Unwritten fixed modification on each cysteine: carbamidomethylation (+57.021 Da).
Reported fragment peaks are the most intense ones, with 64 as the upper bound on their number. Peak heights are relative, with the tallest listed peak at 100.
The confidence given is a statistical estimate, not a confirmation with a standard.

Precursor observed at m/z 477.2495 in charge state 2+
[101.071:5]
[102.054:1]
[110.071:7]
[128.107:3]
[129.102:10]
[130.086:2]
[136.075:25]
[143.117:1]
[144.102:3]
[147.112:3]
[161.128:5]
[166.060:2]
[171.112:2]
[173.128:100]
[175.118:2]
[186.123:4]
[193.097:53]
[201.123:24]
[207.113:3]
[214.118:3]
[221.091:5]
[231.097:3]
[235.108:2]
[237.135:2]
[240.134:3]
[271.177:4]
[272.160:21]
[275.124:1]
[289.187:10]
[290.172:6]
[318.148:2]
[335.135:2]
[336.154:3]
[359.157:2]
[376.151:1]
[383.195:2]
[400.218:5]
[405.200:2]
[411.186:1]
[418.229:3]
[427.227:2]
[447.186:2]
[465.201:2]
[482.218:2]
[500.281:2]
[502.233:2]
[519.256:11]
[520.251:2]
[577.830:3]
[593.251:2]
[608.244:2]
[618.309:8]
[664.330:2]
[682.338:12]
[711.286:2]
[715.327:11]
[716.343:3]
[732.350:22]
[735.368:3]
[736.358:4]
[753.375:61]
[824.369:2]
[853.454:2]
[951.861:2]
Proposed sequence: TVAYTEQK(me) (prob. 40%)
Measured neutral mass: 952.484 Da
Assigned peaks: Imm-Q = 101.071, Imm-E = 102.054, Imm-Y = 136.075, y1-H2O = 143.117, y1-NH3 = 144.102, y1 = 161.128, internal VA = 171.112, a2 = 173.128, b2 = 201.123, internal AY-CO = 207.113, internal TE = 231.097, internal AY = 235.108, y2-H2O = 271.177, b3 = 272.160, y2 = 289.187, internal AYT = 336.154, internal TEQ = 359.157, y3-H2O = 400.218, y3 = 418.229, y5-H2O = 664.330, y5 = 682.338, y6-H2O = 735.368, y6 = 753.375

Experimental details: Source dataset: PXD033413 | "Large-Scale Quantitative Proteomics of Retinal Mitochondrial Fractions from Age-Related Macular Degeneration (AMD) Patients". Sample from Homo sapiens. Experimental condition: material: retinal pigment epithelium, organelle-enriched fraction; clinical group: early AMD (Minnesota Grading System stage 2). Proteolytic enzyme: trypsin. Data were collected on Orbitrap Fusion Lumos.